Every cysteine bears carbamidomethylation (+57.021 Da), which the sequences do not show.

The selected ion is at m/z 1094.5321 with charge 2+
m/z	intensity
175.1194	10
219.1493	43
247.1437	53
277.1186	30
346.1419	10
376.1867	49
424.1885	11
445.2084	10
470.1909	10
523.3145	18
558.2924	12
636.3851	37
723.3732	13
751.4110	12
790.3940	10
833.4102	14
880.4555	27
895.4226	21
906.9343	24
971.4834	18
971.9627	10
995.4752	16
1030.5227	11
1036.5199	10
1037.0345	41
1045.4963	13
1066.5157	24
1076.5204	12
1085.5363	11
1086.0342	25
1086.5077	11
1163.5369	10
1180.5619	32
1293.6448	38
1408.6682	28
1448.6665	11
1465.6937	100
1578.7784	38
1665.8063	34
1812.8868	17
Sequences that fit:
- VFEFSLGDLNADEDLGYRK (high)
Modified residues: none
Calculated monoisotopic mass: 2187.0484 Da
Mass error: +0.6 ppm
Intensity explained: 78%
From protein: Small ribosomal subunit protein eS1 (Esi_0144_0039, D7FKH7)
Location: 64-82
Taxon: Ectocarpus siliculosus
Assignments: 219.1493: a2 | 247.1437: b2 | 277.1186: FE internal | 376.1867: b3 | 424.1885: FEF internal | 636.3851: y5 | 723.3732: b6 | 751.4110: y6 | 833.4102: y15²⁺ | 880.4555: y7 | 895.4226: b8 | 906.9343: y16²⁺ | 995.4752: y8 | 1066.5157: y9 | 1085.5363: parent-H2O²⁺ | 1086.0342: parent-H2O²⁺ isotope | 1163.5369: y10-NH3 | 1180.5619: y10 | 1293.6448: y11 | 1408.6682: y12 | 1448.6665: y13-NH3 | 1465.6937: y13 | 1578.7784: y14 | 1665.8063: y15 | 1812.8868: y16

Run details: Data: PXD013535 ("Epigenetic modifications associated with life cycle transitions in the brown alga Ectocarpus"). Taxon: Ectocarpus siliculosus. Conditions of this sample: strain: Ec32; material: histones from isolated nuclei; extract: acid-extracted histones, SDS-PAGE gel band, protease digest. Enzyme: trypsin. Spectra were acquired by HCD fragmentation; the instrument was Q Exactive HF-X.